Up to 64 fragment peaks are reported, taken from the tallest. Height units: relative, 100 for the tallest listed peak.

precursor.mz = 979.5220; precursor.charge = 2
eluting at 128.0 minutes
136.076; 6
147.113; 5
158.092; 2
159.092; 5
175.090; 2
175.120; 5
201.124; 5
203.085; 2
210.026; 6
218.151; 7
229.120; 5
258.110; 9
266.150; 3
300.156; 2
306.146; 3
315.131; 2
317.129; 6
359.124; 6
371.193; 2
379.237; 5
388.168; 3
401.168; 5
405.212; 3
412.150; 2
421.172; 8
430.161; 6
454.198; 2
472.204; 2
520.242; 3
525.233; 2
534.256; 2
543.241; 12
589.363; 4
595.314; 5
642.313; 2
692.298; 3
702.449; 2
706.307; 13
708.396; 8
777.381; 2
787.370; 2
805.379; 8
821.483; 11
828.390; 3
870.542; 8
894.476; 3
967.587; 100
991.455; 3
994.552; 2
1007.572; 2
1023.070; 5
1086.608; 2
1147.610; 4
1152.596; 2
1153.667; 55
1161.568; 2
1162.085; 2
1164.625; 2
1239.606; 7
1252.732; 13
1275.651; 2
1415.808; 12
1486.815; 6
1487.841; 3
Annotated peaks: [(147.11, "y_1"), (589.36, "y_5"), (702.45, "y_6"), (870.54, "y_8"), (967.59, "y_9"), (1153.67, "y_10"), (1252.73, "y_11"), (1415.81, "y_12"), (708.40, "y_12(2+)"), (1486.82, "y_13"), (401.17, "b_4"), (472.20, "b_5"), (543.24, "b_6"), (706.31, "b_7"), (805.38, "b_8"), (991.46, "b_9"), (454.20, "b_5-18"), (525.23, "b_6-18"), (787.37, "b_8-18"), (777.38, "a_8"), (201.12, "LS internal"), (229.12, "DI internal"), (258.11, "DAA internal"), (266.15, "PPA internal"), (300.16, "IDA internal"), (306.15, "AAY internal"), (371.19, "IDAA internal"), (379.24, "PPAL internal"), (405.21, "AAYV internal"), (421.17, "DAAY internal"), (595.31, "PPALSE internal"), (136.08, "Y immonium"), (159.09, "W immonium")]
Top hit: GDIDAAYVWPPALSELLK
Confidence: high, 98%
Elemental formula: C92H140N20O27 | Explained intensity: 75% | Backbone bonds with an ion: 10 of 17

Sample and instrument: Peptides were generated by digestion with trypsin. Acquisition instrument: Q Exactive.